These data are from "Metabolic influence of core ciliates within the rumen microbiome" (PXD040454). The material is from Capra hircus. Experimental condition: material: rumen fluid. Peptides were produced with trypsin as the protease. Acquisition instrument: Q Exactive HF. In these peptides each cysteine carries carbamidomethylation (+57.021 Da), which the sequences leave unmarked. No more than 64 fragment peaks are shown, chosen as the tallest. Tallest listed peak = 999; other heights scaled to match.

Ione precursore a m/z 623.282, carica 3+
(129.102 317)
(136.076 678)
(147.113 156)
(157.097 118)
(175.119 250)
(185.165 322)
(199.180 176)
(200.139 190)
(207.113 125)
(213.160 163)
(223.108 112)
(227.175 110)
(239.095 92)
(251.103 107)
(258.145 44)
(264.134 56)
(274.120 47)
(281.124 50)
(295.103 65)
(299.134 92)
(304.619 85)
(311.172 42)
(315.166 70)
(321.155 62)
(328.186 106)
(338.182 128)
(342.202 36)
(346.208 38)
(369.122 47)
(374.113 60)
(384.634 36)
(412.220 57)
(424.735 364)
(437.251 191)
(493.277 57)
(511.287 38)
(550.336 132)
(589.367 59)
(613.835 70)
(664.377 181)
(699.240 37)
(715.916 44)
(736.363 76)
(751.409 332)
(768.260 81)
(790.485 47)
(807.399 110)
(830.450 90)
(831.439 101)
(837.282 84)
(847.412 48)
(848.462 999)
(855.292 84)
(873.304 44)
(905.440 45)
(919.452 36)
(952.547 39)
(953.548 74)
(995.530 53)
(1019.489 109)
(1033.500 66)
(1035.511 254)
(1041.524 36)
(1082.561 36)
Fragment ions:
m/z 175.119: y1
m/z 338.182: y2
m/z 437.251: y3
m/z 550.336: y4
m/z 664.377: y5
m/z 751.409: y6
m/z 848.462: y7
m/z 424.735: y7^2
m/z 995.530: y8
m/z 1082.561: y9
m/z 251.103: b2
m/z 699.240: b7
m/z 873.304: b9
m/z 321.155: y2-NH3
m/z 830.450: y7-H2O
m/z 831.439: y7-NH3
m/z 768.260: b8-H2O
m/z 855.292: b9-H2O
m/z 223.108: a2
m/z 185.165: internal LV-CO
m/z 213.160: internal LV
m/z 281.124: internal PSN-H2O
m/z 299.134: internal PSN
m/z 315.166: internal SNL
m/z 412.220: internal PSNL
m/z 511.287: internal PSNLV
m/z 136.076: Y immonium
Candidate: YSGSSCGSSFPSNLVYR 99%
Chemical formula: C80H118N22O28S
Calculated monoisotopic mass: 1866.8207 Da
Matched intensity: 60%
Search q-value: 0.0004
Measured neutral mass: 1866.824 Da